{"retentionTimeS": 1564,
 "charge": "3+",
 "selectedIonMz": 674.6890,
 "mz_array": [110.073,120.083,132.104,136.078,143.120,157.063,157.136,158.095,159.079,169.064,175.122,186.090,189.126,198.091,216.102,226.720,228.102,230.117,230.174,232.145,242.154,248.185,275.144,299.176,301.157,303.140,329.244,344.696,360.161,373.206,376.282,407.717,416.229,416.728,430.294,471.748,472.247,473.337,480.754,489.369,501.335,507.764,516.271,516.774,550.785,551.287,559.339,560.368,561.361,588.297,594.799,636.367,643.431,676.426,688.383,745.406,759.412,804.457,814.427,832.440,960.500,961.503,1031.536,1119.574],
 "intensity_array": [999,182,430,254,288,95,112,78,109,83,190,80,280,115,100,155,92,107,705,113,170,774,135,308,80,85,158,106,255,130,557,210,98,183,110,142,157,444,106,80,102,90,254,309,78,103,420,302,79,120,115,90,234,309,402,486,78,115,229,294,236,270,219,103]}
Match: (tmt)-VTEEGSQASSSSAAAIQGL (almost certain, 99%)
Precursor mass error: +16.6 ppm
Share of listed intensity explained: 34%
Backbone bonds with an ion: 10 of 18
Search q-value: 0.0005
Cleavage: one end was not made by the enzyme
Marked peaks: {"132.104": "y1", "189.126": "y2", "329.244": "b1", "430.294": "b2", "559.339": "b3", "688.383": "b4", "745.406": "b5", "832.440": "b6", "960.500": "b7", "1031.536": "b8", "299.176": "y3-H2O", "814.427": "b6-H2O", "230.117": "internal-SAA", "301.157": "internal-SAAA", "230.174": "cleaved tag", "961.503": "b7 M+1"}

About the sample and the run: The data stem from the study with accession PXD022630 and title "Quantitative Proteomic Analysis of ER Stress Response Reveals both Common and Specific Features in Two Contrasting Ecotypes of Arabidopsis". The sample originates from Arabidopsis thaliana. Recorded for this sample: material: whole seedlings. The enzyme used for digestion was trypsin. Instrument = Q Exactive; fragmentation = HCD.